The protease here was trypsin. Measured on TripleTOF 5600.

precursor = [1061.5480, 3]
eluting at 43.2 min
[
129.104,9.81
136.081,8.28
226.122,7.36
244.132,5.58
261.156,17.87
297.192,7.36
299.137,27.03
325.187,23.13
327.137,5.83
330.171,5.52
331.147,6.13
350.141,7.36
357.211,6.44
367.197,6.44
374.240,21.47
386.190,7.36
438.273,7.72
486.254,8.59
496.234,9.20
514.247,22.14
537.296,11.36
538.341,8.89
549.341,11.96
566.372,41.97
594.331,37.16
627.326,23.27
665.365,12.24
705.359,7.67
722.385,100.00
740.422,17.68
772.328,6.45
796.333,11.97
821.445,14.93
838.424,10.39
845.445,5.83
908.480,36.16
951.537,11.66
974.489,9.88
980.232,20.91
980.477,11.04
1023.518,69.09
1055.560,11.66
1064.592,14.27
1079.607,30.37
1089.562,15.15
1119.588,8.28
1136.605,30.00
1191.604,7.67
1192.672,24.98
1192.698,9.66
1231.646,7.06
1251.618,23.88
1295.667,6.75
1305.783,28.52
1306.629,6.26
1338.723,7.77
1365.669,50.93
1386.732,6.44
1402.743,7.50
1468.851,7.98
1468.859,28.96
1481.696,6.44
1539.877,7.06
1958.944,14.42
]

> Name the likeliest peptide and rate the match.
* KLPAGVPSSLEILYADYNDIDSVGAGYLNK [99%]

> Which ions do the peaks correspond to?
722.385 y7+
1023.518 y10+
1365.669 y13+
566.372 b6+
594.331 y5+
908.480 y9+
1079.607 b11+
1136.605 y11+
1305.783 b13+
1251.618 y12+
325.187 PAGV internal
374.240 y3+
261.156 y2+
821.445 y8+
665.365 y6+
549.341 b6-NH3+
1055.560 precursor-H2O+++
537.296 y4+
129.104 y1-H2O+
1192.698 b12+
1119.588 y11-NH3+
1468.851 b14+
705.359 y7-NH3+
1539.877 b15+
357.211 y3-NH3+
244.132 y2-NH3+

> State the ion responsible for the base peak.
The signal at m/z 722.385 is annotated y7+: the last 7 residues (GAGYLNK), charge 1+.